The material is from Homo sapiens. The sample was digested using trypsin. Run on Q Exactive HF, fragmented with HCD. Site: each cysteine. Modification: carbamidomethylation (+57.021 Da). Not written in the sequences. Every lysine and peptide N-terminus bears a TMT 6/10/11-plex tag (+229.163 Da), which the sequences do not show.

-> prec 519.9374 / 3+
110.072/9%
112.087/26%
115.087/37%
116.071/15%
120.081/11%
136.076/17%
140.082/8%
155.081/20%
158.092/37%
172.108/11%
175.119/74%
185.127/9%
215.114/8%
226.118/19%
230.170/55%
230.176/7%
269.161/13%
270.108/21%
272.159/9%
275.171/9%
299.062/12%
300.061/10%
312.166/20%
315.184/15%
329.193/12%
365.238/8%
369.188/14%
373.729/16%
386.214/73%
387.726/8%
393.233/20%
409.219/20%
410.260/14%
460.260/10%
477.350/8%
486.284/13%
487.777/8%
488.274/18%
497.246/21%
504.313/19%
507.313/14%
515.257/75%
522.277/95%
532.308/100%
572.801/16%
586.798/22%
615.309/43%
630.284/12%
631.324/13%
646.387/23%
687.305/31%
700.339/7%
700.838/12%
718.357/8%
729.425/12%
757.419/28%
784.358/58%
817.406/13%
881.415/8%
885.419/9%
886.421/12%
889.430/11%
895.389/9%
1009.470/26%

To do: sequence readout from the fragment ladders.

For the precursor at m/z 519.9374 in charge state 3+, the neutral mass is 1556.790 Da.

For the y series, read from the C-terminus and start from water plus a proton (19.018):
y1 175.119: +156.101 = R
y3 329.193: +154.074 = a gap that fits G + P (order open)
y4 386.214: +57.021 = G
y5 515.257: +129.043 = E
y6 630.284: +115.027 = D
y7 687.305: +57.021 = G
y8 784.358: +97.053 = P
y10 1009.470: +225.112 = a gap that fits P + Q (order open)
Intact peptide (MH+) less the final y ion: 548.33 = a gap that fits R + Y, after taking off the terminal +229.16 (order open)

Reading from the N-terminal end, the b series starts at a proton (1.007):
b1 393.233: +392.226 = Y with the terminal +229.16
b3 646.387: +253.154 = a gap that fits P + R (order open)

b 393.233 plus y 1009.470 differs from the neutral mass plus two protons by 156.10 = R
b 646.387 plus y 1009.470 differs from the neutral mass plus two protons by 97.05 = P
b 646.387 plus y 784.358 differs from the neutral mass plus two protons by 128.06 = Q

Partial sequence: YRPQPGDEG<gap 154.074>R.

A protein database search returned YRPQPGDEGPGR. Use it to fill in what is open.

154.074 Da is PG, whose residues add up to 154.074.
Its calculated mass is 1556.790 Da, and the precursor gives 1556.790.

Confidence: high, 99%
Peak identities: [(175.119, "y1"), (329.193, "y3"), (386.214, "y4"), (515.257, "y5"), (630.284, "y6"), (687.305, "y7"), (784.358, "y8"), (1009.470, "y10"), (393.233, "b1"), (275.171, "b2^2"), (646.387, "b3"), (387.726, "b4^2"), (522.277, "b7^2"), (586.798, "b8^2"), (615.309, "b9^2"), (158.092, "y1-NH3"), (215.114, "y2-NH3"), (312.166, "y3-NH3"), (369.188, "y4-NH3"), (497.246, "y5-H2O"), (895.389, "y9-NH3"), (532.308, "b2-NH3"), (315.184, "b3-NH3^2"), (757.419, "b4-NH3"), (365.238, "a1"), (155.081, "int. PG"), (226.118, "int. PQ"), (270.108, "int. PGD"), (112.087, "imm R-NH3"), (136.076, "imm Y"), (230.170, "whole tag")]